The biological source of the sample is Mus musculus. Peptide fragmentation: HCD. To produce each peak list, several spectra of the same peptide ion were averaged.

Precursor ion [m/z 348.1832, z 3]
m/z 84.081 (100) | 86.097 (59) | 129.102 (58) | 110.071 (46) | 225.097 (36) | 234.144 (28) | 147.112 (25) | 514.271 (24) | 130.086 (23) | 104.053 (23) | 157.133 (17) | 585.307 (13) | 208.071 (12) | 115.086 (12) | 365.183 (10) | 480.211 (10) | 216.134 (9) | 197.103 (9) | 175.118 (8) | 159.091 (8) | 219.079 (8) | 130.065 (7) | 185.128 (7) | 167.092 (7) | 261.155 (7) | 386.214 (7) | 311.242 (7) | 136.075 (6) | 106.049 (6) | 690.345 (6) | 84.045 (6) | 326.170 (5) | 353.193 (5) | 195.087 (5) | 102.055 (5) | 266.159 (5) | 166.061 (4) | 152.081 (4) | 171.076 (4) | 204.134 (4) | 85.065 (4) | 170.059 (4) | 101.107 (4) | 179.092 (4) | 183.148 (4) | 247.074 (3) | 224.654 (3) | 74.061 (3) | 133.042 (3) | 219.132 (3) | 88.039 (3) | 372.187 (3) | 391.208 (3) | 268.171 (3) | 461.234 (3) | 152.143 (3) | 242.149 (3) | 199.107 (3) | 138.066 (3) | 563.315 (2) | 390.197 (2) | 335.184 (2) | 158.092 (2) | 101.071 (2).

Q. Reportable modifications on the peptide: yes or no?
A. No.

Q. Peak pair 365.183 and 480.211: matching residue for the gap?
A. Observed 115.028, residue mass 115.027, matched to aspartate (D).

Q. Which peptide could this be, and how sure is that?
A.
#1 SHKPLDMSK	99%

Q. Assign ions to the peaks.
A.
- y1++, 74.061
- K-NH3 immonium, 84.081
- L/I immonium, 86.097
- D immonium, 88.039
- K immonium, 101.107
- M immonium, 104.053
- H immonium, 110.071
- y1-H2O, 129.102
- y1-NH3, 130.086
- y1, 147.112
- a2, 197.103
- y2-H2O, 216.134
- int(MS), 219.079
- b2, 225.097
- y2, 234.144
- int(DM), 247.074
- int(HK), 266.159
- int(PLD), 326.170
- b3-H2O, 335.184
- b3, 353.193
- y3, 365.183
- y4, 480.211
- y6, 690.345

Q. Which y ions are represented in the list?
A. y1, y2, y3, y4 and y6.